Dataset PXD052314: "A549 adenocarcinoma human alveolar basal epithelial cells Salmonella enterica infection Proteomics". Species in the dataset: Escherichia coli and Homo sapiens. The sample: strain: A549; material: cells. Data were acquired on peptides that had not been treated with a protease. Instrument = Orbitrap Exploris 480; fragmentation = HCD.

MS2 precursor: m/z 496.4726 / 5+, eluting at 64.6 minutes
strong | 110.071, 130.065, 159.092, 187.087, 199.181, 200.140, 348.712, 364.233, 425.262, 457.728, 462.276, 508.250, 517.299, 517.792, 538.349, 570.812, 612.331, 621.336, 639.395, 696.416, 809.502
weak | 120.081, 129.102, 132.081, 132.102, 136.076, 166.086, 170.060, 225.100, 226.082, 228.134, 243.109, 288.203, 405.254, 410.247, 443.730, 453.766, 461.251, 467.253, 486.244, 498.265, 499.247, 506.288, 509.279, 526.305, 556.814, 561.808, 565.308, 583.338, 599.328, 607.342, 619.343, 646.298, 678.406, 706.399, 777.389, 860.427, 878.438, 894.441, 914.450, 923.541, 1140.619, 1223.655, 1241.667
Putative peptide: LLHGIRFSSETWQNLGTLHRL
Posterior probability: 99%
PTMs: none; Calculated monoisotopic mass: 2477.3292 Da; Explained intensity: 72%; Protein match: Putative protein-lysine deacylase ABHD14B (ABHD14B, Q96IU4); Organism: Homo sapiens
Matched peaks:
* 132.102 = y1
* 288.203 = y2
* 425.262 = y3
* 538.349 = y4
* 639.395 = y5
* 696.416 = y6
* 348.712 = y6 2+
* 809.502 = y7
* 405.254 = y7 2+
* 923.541 = y8
* 462.276 = y8 2+
* 526.305 = y9 2+
* 619.343 = y10 2+
* 364.233 = b3
* 506.288 = b9 2+
* 1140.619 = b10
* 570.812 = b10 2+
* 1241.667 = b11
* 621.336 = b11 2+
* 678.406 = y6-H2O
* 517.299 = y9-H2O 2+
* 517.792 = y9-NH3 2+
* 453.766 = b8-H2O 2+
* 561.808 = b10-H2O 2+
* 1223.655 = b11-H2O
* 612.331 = b11-H2O 2+
* 199.181 = a2
* 200.140 = internal NL-CO
* 228.134 = internal NL
* 243.109 = internal QN
* 110.071 = immonium H
* 120.081 = immonium F
* 159.092 = immonium W